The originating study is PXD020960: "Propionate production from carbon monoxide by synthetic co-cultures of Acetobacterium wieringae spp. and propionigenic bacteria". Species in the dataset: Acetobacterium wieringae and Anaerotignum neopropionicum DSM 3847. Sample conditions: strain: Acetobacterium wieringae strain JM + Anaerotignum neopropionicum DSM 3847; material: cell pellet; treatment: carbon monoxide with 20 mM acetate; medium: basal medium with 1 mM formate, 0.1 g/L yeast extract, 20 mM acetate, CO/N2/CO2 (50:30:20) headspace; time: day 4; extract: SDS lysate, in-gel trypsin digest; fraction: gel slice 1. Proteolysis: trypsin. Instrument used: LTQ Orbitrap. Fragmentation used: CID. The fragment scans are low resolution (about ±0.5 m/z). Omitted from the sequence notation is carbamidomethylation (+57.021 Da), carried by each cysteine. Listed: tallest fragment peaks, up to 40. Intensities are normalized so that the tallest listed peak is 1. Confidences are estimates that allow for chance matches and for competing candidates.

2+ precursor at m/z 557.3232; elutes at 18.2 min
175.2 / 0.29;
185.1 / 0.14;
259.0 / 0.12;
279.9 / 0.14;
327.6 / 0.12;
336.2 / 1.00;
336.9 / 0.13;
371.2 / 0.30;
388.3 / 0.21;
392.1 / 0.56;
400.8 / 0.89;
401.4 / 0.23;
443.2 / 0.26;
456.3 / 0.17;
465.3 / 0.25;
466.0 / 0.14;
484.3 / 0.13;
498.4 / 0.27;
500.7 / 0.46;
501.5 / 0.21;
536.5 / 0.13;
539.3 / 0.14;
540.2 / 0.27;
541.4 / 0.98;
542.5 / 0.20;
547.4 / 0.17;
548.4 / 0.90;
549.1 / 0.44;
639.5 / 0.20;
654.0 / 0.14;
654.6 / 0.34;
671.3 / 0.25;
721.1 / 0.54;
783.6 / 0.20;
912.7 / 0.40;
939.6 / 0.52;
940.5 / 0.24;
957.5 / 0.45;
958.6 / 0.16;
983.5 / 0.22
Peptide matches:
1) IAEEIGLGRR (very strong, 99%)
Mods: none
Chemical formula: C47H84N16O15
Calculated mass: 1112.6302 Da
Precursor mass error: +1.5 ppm
Bonds covered: 8 of 9
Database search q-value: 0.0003
From protein: Pyruvate:ferredoxin oxidoreductase (nifJ, A0A1F2PLS7)
Stretches of unproven order: G6-L7
Peak labels: 175.2 -> y_1 | 388.3 -> y_3 | 279.9 -> y_5^2 | 671.3 -> y_6 | 336.2 -> y_6^2 | 400.8 -> y_7^2 | 465.3 -> y_8^2 | 500.7 -> y_9^2 | 185.1 -> b_2 | 443.2 -> b_4 | 783.6 -> b_8 | 939.6 -> b_9 | 371.2 -> y_3-NH3 | 484.3 -> y_4-NH3 | 983.5 -> y_9-NH3 | 548.4 -> prec-H2O^2 | 940.5 -> b_9+i